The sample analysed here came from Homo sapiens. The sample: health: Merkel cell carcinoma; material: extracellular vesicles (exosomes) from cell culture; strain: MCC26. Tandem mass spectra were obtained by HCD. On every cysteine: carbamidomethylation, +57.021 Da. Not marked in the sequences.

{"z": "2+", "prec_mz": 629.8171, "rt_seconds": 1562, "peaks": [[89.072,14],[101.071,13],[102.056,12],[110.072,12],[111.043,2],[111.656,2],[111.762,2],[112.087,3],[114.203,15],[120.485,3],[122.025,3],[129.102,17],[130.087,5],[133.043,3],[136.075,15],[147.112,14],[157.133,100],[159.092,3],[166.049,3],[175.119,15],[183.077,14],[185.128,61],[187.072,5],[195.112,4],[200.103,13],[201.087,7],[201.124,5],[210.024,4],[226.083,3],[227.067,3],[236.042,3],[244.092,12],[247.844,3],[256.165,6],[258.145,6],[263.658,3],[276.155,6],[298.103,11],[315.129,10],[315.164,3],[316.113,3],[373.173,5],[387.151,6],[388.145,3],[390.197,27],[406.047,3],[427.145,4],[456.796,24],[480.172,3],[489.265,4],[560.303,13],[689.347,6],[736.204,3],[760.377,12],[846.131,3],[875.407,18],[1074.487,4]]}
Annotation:
390.197	y(3)
875.407	y(8)
129.102	a(1)
147.112	y(1)
560.303	y(5)
760.377	y(7)
102.056	imm E
298.103	internal DAE-H2O
387.151	internal DAEA
689.347	y(6)
258.145	y(2)-H2O
276.155	y(2)
130.087	y(1)-NH3
373.173	y(3)-NH3
489.265	y(4)
316.113	internal DAE
112.087	imm R-NH3
Ranking:
1) [+43.0058]-LARDAEAVNEK [fairly high, 90%]
Modified residues: carbamylation on the N-terminus; Molecular formula: C51H87N17O20; Monoisotopic mass: 1257.6313 Da; Precursor mass error: -9.3 ppm; Protein: Laminin subunit alpha-2 (LAMA2, P24043); Location: 1685-1695; Order not fixed by the main ion series: L1-R3